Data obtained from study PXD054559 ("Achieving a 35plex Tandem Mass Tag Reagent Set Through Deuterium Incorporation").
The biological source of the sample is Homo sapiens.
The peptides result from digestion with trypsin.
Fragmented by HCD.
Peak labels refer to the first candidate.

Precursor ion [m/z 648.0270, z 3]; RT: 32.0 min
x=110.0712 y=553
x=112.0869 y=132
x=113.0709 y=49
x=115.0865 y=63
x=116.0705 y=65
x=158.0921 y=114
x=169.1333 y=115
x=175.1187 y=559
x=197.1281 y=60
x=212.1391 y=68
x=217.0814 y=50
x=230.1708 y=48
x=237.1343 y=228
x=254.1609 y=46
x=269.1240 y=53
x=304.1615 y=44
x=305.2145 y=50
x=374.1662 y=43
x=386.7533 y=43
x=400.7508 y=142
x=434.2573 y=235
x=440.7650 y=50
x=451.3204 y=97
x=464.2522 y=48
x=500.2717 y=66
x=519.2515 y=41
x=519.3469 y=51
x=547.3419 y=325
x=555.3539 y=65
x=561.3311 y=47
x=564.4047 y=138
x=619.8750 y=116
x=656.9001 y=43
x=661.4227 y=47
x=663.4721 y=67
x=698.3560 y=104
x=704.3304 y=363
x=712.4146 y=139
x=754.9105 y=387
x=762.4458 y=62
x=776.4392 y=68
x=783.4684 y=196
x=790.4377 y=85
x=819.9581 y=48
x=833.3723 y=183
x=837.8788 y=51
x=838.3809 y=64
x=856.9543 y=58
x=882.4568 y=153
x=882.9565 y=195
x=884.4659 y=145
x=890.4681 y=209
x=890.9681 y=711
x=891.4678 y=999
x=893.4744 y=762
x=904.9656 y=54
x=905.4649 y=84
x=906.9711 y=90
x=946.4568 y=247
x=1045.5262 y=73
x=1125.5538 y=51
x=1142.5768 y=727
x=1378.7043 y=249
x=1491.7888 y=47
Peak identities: 175.1187 -> y1, 304.1615 -> y2, 519.2515 -> y4, 704.3304 -> y6, 833.3723 -> y7, 946.4568 -> y8, 1045.5262 -> y9, 1142.5768 -> y10, 754.9105 -> y13²⁺, 434.2573 -> b1, 547.3419 -> b2, 400.7508 -> b4²⁺, 555.3539 -> b7²⁺, 619.8750 -> b8²⁺, 712.4146 -> b10²⁺, 776.4392 -> b11²⁺, 819.9581 -> b12²⁺, 158.0921 -> y1-NH3, 374.1662 -> y3-NH3, 1125.5538 -> y10-NH3, 1378.7043 -> y12-NH3, 1491.7888 -> y13-NH3, 783.4684 -> b4-NH3, 440.7650 -> b5-NH3²⁺, 519.3469 -> a2, 169.1333 -> internal-PV-CO, 197.1281 -> internal-PV, 217.0814 -> internal-SE, 254.1609 -> internal-PR, 112.0869 -> imm. R-NH3, 305.2145 -> tag ion
Hits:
#1 (tmtpro)-ELPRPVLEGQQSER	secure, 99%
Modified residues: a TMTpro tag on the N-terminus
Monoisotopic mass: 1941.0604 Da
Precursor error: -0.6 ppm
Explained intensity: 48%
Precursor neutral mass: 1941.059 Da
Stretches of unproven order: P3-R4, G9-Q10